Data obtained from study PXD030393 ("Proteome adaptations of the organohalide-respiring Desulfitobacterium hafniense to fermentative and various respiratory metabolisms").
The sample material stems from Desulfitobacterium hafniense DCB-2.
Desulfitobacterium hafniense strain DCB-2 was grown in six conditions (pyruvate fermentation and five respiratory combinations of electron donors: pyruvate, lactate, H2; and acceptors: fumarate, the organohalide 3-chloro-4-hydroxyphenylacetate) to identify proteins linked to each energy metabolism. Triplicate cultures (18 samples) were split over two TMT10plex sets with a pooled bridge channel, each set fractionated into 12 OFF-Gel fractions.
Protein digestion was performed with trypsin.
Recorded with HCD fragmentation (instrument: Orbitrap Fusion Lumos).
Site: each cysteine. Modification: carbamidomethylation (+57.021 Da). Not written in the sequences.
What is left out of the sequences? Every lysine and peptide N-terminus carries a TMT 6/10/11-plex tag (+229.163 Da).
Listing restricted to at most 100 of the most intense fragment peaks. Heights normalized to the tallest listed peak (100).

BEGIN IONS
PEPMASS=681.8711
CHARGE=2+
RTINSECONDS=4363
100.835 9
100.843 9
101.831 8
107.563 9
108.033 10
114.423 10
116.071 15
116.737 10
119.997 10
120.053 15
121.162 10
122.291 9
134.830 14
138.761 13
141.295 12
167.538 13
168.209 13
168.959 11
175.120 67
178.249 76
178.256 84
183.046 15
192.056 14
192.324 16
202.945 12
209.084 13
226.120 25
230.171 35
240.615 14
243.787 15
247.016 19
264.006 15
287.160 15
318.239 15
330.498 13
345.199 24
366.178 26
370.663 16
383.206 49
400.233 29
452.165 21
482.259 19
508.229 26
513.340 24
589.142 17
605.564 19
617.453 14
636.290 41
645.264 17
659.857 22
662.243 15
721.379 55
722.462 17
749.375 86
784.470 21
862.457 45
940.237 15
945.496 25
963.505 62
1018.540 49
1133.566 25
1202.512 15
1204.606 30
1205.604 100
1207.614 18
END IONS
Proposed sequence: DM(diox)AGLLTPQR (90%)
PTMs: dioxidation on M2 | Molecular formula: C54[13C]4H100N15[15N]O19S | Theoretical neutral mass: 1361.7176 Da | Explained intensity: 38% | Bonds covered: 8 of 9 | Source protein: Acetyl-CoA carboxylase, biotin carboxyl carrier protein (Dhaf_3508, B8FQ65) | Protein's organism: Desulfitobacterium hafniense | Measured neutral mass: 1361.728 Da
Peaks accounted for: 175.120 y1; 230.171 tag ion; 345.199 b1; 383.206 y3-NH3; 400.233 y3; 508.229 b2; 636.290 b4; 721.379 a5; 749.375 b5; 784.470 y7; 862.457 b6; 945.496 b7-H2O; 963.505 b7; 1018.540 y9